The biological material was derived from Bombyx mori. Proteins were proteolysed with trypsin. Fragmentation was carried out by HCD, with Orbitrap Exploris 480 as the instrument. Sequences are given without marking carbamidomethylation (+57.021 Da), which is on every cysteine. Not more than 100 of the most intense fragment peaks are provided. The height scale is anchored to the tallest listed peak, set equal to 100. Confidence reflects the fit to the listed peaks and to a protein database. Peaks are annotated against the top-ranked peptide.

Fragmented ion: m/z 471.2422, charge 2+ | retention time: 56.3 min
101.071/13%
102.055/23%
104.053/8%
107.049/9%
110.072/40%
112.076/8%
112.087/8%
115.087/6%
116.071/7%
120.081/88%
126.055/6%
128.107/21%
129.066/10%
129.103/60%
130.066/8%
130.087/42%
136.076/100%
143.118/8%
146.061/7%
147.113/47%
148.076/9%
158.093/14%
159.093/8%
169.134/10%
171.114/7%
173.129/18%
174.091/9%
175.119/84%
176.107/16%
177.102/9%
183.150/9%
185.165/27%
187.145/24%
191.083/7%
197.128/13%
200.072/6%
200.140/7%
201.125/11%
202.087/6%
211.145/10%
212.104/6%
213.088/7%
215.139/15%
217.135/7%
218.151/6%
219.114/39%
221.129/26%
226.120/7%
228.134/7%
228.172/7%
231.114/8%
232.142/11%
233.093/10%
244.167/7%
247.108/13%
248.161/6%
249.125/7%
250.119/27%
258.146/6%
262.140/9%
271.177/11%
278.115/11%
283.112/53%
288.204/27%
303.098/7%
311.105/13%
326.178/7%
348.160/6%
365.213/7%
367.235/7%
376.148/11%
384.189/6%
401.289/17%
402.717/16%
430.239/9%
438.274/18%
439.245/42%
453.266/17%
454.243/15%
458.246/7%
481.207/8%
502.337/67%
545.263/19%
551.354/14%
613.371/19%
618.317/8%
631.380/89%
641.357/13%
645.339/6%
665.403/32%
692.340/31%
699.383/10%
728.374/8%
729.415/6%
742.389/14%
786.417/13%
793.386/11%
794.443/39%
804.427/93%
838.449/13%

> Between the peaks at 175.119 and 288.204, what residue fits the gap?
Measured gap 113.085 versus residue mass 113.084: a match to leucine or isoleucine (L/I).

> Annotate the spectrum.
imm E = 102.055, imm M = 104.053, imm R-NH3 = 112.087, imm Y = 136.076, y1-NH3+ = 158.093, y1+ = 175.119, b2-CH4SO+ = 247.108, y2-NH3+ = 271.177, a2+ = 283.112, y2+ = 288.204, b2+ = 311.105, y3+ = 401.289, parent-CH4SO++ = 439.245, y4+ = 502.337, y5-H2O+ = 613.371, y5+ = 631.380, y6+ = 794.443

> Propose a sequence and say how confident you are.
M[Oxidation]YETLLR
Reliability: secure, 99%
Close rivals: -

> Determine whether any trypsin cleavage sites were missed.
None were missed.

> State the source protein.
UDP-N-acetylglucosamine diphosphorylase (101746744, A0A089PRC4), residues 1 to 7.